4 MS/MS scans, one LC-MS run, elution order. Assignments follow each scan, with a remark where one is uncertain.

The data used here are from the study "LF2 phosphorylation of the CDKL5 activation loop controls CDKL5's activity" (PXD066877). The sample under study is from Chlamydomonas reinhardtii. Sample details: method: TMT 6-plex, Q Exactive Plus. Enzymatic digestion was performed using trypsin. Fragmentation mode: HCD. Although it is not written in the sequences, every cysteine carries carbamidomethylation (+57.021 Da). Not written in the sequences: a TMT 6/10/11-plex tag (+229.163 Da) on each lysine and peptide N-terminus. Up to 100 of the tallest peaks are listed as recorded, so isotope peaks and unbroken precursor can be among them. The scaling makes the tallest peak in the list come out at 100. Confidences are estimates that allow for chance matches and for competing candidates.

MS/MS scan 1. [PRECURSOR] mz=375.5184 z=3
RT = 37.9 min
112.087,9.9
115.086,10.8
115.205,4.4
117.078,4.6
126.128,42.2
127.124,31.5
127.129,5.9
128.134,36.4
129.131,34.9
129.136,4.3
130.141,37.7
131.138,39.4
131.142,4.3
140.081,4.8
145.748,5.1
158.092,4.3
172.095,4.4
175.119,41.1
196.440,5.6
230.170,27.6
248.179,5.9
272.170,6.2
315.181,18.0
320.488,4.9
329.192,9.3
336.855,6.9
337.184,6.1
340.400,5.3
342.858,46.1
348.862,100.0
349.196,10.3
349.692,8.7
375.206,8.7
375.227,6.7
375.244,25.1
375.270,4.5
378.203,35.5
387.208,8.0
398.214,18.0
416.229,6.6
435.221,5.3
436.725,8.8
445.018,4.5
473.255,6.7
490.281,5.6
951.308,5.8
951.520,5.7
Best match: EGGRS(+79.97)GPR - high, 90%
PTMs: phosphorylation on S5; Chemical formula: C39[13C]4H75N15[15N]O17P; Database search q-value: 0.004
Peaks accounted for: p-H3PO4^3 = 342.858 | tag reporter = 126.128 | y(1) = 175.119 | tag reporter = 131.138 | tag reporter = 130.141 | tag reporter = 128.134 | b(6)-H3PO4^2 = 378.203 | tag reporter = 129.131 | tag reporter = 127.124 | tag ion = 230.170 | y(4)-H3PO4 = 398.214 | b(4)^2 = 315.181 | imm R-NH3 = 112.087 | y(3) = 329.192 | b(5)-H3PO4^2 = 349.692 | b(3) = 473.255 | b(2) = 416.229 | y(2) = 272.170 | tag reporter = 127.129 | y(1)-NH3 = 158.092 | tag reporter = 129.136 | tag reporter = 131.142

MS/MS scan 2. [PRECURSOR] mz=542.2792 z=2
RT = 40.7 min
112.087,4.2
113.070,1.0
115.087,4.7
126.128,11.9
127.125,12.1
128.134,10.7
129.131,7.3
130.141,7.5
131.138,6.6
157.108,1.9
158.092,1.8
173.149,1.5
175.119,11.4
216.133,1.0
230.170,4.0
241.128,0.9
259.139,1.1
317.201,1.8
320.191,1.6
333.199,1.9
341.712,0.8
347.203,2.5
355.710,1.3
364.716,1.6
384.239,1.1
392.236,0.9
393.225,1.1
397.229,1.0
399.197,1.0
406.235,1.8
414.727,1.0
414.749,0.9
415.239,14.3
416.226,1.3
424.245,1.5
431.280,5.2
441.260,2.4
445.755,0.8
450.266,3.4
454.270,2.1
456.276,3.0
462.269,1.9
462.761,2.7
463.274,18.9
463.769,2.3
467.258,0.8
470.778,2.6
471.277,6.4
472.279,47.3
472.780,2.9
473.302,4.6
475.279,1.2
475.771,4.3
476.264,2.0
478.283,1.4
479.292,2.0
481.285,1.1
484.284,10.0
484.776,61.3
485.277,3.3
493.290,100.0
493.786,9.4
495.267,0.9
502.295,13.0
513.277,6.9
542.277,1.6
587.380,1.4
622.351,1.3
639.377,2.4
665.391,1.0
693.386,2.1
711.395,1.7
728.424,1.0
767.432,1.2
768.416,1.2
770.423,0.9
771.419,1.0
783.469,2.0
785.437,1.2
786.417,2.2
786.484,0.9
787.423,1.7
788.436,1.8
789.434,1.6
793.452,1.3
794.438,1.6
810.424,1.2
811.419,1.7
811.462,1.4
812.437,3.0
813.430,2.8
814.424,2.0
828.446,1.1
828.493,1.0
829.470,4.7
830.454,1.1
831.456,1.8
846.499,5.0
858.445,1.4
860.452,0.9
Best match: SRPS(+79.97)ATR - high, 90%
PTMs: phosphorylation on S4; Chemical formula: C38[13C]4H76N14[15N]O16P; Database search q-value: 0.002
Peaks accounted for: p-H3PO4^2 = 493.290 | tag reporter = 127.125 | tag reporter = 126.128 | y(1) = 175.119 | tag reporter = 128.134 | tag reporter = 130.141 | tag reporter = 129.131 | y(5)-H3PO4 = 513.277 | tag reporter = 131.138 | b(2) = 473.302 | imm R-NH3 = 112.087 | tag ion = 230.170 | b(2)-NH3 = 456.276 | y(3) = 347.203 | b(4)-H3PO4 = 639.377 | y(1)-H2O = 157.108 | b(1) = 317.201 | b(6)-H3PO4^2 = 406.235 | y(1)-NH3 = 158.092 | b(4)-H3PO4^2 = 320.191 | p^2 = 542.277 | b(6)-H3PO4 = 811.462 | b(5)-H3PO4^2 = 355.710 | y(4)-H3PO4 = 416.226 | y(2)-NH3 = 259.139

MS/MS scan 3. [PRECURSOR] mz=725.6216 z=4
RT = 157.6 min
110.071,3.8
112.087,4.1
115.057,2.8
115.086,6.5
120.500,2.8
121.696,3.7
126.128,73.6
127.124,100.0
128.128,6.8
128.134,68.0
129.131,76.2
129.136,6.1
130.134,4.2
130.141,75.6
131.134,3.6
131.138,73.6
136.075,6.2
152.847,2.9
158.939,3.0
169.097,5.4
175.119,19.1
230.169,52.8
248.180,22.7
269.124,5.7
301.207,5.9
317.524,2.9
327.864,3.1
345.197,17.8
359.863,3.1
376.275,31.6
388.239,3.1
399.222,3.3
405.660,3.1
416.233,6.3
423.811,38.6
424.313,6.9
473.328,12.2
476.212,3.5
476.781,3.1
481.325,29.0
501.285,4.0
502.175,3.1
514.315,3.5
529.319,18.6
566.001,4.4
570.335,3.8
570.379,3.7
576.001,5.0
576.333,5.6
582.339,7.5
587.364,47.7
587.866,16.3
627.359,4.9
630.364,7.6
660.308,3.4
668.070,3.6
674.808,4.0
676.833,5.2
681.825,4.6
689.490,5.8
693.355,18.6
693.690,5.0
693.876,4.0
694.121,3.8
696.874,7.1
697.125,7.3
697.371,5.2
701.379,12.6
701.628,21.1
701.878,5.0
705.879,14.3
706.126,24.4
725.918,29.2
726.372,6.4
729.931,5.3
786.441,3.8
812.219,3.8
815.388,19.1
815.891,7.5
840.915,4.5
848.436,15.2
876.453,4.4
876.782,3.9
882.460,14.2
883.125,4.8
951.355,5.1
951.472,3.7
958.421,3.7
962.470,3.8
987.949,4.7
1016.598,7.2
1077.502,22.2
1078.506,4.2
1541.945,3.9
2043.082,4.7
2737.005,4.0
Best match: unknown

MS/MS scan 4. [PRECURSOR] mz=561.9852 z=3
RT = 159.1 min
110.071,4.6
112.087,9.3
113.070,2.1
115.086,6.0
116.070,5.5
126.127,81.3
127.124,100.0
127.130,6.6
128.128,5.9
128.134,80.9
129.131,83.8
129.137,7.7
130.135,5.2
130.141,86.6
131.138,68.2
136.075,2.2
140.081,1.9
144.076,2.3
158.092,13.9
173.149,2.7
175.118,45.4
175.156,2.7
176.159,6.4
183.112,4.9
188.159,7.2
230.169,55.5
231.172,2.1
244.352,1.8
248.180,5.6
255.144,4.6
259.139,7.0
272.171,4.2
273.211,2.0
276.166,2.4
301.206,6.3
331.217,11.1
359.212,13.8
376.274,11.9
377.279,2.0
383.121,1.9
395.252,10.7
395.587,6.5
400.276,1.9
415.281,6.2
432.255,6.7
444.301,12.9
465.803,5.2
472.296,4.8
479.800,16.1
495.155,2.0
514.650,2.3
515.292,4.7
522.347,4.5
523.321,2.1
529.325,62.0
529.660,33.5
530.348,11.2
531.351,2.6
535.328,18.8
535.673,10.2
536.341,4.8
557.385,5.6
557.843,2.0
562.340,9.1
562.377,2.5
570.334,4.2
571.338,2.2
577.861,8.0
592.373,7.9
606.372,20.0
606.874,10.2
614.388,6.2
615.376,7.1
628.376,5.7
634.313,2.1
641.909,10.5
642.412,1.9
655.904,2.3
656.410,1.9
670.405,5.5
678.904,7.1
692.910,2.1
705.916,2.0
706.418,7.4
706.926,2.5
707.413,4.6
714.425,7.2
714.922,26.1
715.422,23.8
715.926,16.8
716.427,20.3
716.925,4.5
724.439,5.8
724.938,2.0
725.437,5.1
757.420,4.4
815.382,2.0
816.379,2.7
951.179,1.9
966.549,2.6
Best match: ELKELT(+79.97)GVTR - high, 85%
PTMs: phosphorylation on T6; Chemical formula: C65[13C]8H129N16[15N]2O24P
Peaks accounted for: tag reporter = 127.124 | tag reporter = 130.141 | tag reporter = 129.131 | tag reporter = 126.127 | tag reporter = 128.134 | tag reporter = 131.138 | p-H3PO4^3 = 529.325 | tag ion = 230.169 | y(1) = 175.118 | p-H3PO4^3 M+1 = 529.660 | b(7)-H3PO4^2 = 606.372 | b(4)^2 = 479.800 | y(1)-NH3 = 158.092 | b(1) = 359.212 | a(2) = 444.301 | a(1) = 331.217 | b(7)-H3PO4^2 M+1 = 606.874 | imm R-NH3 = 112.087 | b(6)-H3PO4^2 = 577.861 | tag reporter = 129.137 | y(2)-NH3 = 259.139 | y(4) = 432.255 | tag reporter = 127.130 | y(9)-H3PO4^2 = 614.388 | b(3)^2 = 415.281 | tag reporter = 128.128 | y(6)-H3PO4 = 628.376 | tag reporter = 130.135 | b(2) = 472.296 | b(5)^2 = 536.341 | y(5)-H3PO4 = 515.292 | y(7)-H3PO4 = 757.420 | y(2) = 276.166 | b(8)-H3PO4^2 = 655.904 | tag ion M+1 = 231.172 | y(8)-H3PO4^2 = 557.843 | b(8)-H3PO4^2 M+1 = 656.410